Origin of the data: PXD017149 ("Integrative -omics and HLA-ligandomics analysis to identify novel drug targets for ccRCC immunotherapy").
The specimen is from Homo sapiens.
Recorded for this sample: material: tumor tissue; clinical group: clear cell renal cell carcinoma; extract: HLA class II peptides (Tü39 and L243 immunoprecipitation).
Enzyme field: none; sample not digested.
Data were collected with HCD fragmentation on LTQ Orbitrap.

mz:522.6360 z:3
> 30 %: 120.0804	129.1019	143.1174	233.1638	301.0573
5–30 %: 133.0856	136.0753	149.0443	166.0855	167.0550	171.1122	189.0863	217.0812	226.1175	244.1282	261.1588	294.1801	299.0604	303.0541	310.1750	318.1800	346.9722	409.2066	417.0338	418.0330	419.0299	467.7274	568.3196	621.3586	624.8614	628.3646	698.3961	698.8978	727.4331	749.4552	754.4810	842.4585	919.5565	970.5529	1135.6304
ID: GLFLSEGLKLVDKF [very high]
PTMs: none | Chemical formula: C75H120N16O20 | Calculated mass: 1564.8865 Da | Precursor mass error: -0.2 ppm | Matched intensity: 63% | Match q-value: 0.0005
Peak identities: 120.0804 (immonium F) | 143.1174 (a2) | 166.0855 (y1) | 171.1122 (b2) | 189.0863 (internal SE-CO) | 217.0812 (internal SE) | 233.1638 (internal LF-CO) | 244.1282 (internal DK) | 261.1588 (internal LF) | 294.1801 (y2) | 318.1800 (b3) | 409.2066 (y3) | 568.3196 (y10++) | 621.3586 (y5) | 624.8614 (y11++) | 698.3961 (y12++) | 698.8978 (y12++ isotope) | 749.4552 (y6) | 919.5565 (y8) | 1135.6304 (y10)